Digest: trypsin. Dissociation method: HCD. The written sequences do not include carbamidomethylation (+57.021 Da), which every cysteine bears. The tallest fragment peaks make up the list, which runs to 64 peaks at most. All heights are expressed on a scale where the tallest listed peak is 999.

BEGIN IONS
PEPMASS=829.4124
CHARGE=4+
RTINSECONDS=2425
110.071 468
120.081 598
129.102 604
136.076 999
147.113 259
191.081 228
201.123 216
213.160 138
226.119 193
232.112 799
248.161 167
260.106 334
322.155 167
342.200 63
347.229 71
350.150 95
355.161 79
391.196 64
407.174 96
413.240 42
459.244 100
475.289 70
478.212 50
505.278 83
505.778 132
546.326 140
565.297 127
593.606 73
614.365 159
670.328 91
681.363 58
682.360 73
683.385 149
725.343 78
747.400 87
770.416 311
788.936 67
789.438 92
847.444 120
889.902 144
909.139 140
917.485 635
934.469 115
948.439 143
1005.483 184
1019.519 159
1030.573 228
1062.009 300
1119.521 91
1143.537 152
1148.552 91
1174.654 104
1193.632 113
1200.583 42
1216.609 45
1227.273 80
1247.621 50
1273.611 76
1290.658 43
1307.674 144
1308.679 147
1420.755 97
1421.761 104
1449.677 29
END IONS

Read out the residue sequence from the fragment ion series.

Precursor (4+) at m/z 829.4124: neutral mass 3313.620 Da.

Beginning at water plus a proton (19.018), read the y ions from the C-terminus:
y1 147.113: +128.095 = K
y2 248.161: +101.048 = T
y3 347.229: +99.068 = V
y4 475.289: +128.060 = Q
y5 546.326: +71.037 = A
y6 683.385: +137.059 = H
y7 770.416: +87.031 = S
y8 917.485: +147.069 = F
y9 1030.573: +113.088 = L/I
y10 1193.632: +163.059 = Y
y11 1307.674: +114.042 = N
y12 1420.755: +113.081 = L/I
End of the y ladder to MH+: 1893.87 = a gap, not read here

Starting from a proton (1.007), the b series reads from the N-terminus:
b2 260.106: +259.099 = a gap that could be C(+57.02) + V, or M + Q
b3 407.174: +147.068 = F
b4 478.212: +71.038 = A
b6 747.400: +269.188 = a gap that could be L/I + R
b8 1005.483: +258.083 = a gap consistent with E + E
b9 1119.521: +114.038 = N
b10 1247.621: +128.100 = K
b12 1449.677: +202.056 = a gap that could be D + S

From b 1449.677, y 1420.755 and the neutral mass: 445.20 = a gap, not read here

So far the sequence reads (259.099 Da)FA(269.188 Da)(258.083 Da)NK(202.056 Da)(445.20 Da)LNYLFSHAQVTK, with masses in place of the unread parts. Each L may be isoleucine.

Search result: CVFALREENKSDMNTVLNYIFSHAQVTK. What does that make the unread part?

C(cam)V accounts for the 259.099 gap (calc. 259.099).
LR accounts for the 269.188 gap (calc. 269.185).
EE accounts for the 258.083 gap (calc. 258.085).
SD accounts for the 202.056 gap (calc. 202.059).
MNTV accounts for the 445.20 gap (calc. 445.200).
Its calculated mass is 3313.622 Da, and the precursor gives 3313.620.

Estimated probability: 99%
Fragment annotation: {"110.071": "H immonium", "120.081": "F immonium", "129.102": "y1-H2O", "136.076": "Y immonium", "147.113": "y1", "201.123": "int. TV", "213.160": "int. VL", "232.112": "a2", "248.161": "y2", "260.106": "b2", "347.229": "y3", "391.196": "int. LNY", "407.174": "b3", "459.244": "y8²⁺", "475.289": "y4", "478.212": "b4", "546.326": "y5", "683.385": "y6", "725.343": "b12²⁺", "747.400": "b6", "770.416": "y7", "889.902": "b15-NH3²⁺", "917.485": "y8", "1005.483": "b8", "1030.573": "y9", "1119.521": "b9", "1193.632": "y10", "1247.621": "b10", "1290.658": "y11-NH3", "1307.674": "y11", "1308.679": "y11 13C", "1420.755": "y12", "1421.761": "y12 13C", "1449.677": "b12"}